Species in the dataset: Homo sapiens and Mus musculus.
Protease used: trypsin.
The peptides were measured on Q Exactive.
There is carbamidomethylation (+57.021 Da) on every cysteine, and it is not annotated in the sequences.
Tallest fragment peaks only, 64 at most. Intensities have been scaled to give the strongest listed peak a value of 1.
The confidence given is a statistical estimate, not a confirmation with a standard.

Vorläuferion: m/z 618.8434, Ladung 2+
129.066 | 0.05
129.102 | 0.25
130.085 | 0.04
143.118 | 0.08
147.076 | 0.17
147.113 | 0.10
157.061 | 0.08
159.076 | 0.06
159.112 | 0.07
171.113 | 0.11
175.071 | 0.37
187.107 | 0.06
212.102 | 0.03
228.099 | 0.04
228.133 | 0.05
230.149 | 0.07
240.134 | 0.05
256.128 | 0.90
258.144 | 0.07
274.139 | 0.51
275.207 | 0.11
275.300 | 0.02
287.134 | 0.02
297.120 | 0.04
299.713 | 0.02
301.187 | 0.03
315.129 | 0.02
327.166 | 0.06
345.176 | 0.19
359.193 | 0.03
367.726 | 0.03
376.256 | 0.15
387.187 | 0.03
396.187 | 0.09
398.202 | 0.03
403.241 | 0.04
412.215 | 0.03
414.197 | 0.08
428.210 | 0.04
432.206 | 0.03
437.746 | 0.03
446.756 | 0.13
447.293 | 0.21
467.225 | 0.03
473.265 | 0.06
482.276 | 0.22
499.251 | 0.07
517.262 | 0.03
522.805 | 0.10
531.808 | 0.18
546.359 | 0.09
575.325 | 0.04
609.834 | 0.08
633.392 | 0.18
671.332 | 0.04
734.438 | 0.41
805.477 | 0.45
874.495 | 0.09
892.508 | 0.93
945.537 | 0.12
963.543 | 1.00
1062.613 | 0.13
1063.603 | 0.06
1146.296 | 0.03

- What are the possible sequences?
  SSVASATSVATKK, near certain, 99%

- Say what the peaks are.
  129.10 y1-H2O | 130.09 y1-NH3 | 143.12 int. VA-CO | 147.08 a2 | 147.11 y1 | 157.06 b2-H2O | 159.08 int. AS | 159.11 int. SV-CO | 171.11 int. VA | 175.07 b2 | 187.11 int. SV | 230.15 int. TK | 240.13 int. SVA-H2O | 256.13 b3-H2O | 258.14 int. SVA | 274.14 b3 | 275.21 y2 | 301.19 int. ATK | 327.17 b4-H2O | 345.18 b4 | 359.19 int. ATSV | 367.73 y7++ | 376.26 y3 | 403.24 y8++ | 414.20 b5-H2O | 432.21 b5 | 446.76 y9++ | 447.29 y4 | 473.27 y10-H2O++ | 482.28 y10++ | 522.81 y11-H2O++ | 531.81 y11++ | 546.36 y5 | 575.33 y12++ | 609.83 parent-H2O++ | 633.39 y6 | 734.44 y7 | 805.48 y8 | 874.50 y9-H2O | 892.51 y9 | 945.54 y10-H2O | 963.54 y10 | 1062.61 y11

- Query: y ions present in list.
  y1, y2, y3, y4, y5, y6, y7, y8, y9, y10, y11 and y12.

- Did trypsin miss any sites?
  Missed sites: 1, after K12.

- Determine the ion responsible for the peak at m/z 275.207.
  The peak at m/z 275.207 is y2: the last 2 residues (KK), charge 1+.